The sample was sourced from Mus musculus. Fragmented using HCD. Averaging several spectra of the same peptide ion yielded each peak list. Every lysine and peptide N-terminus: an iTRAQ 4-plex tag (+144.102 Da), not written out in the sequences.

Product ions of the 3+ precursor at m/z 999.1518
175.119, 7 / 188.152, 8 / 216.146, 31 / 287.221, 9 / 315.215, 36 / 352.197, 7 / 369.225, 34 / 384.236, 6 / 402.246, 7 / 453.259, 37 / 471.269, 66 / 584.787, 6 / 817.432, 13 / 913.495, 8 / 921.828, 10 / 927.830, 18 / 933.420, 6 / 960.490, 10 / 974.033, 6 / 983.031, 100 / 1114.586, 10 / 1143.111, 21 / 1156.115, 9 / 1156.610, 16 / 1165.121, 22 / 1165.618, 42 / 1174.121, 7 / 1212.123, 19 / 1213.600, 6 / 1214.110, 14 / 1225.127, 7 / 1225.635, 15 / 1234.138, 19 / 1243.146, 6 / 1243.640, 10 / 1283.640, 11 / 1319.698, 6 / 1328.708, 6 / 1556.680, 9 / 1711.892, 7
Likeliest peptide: AVSS(+79.97)PPTS(+79.97)PRPGSAATISSSASNIVPPR [0.90]
Chemical formula: C118[13C]3H205N36[15N]O47P2; Calculated mass: 2994.4335 Da; Explained intensity: 62%
Interpreted peaks: 983.03 (y20++), 471.27 (b4-H3PO4), 1165.62 (y24-H3PO4++ M+1), 315.22 (b2), 369.23 (y3), 216.15 (b1), 1165.12 (y24-H3PO4++), 1214.11 (y24++), 1114.59 (y11), 287.22 (a2), 188.15 (a1), 402.25 (b3), 1711.89 (y18), 352.20 (y3-NH3), 175.12 (y1), 1328.71 (y13), 974.03 (y20-H2O++), 384.24 (b3-H2O), 933.42 (b8-H3PO4)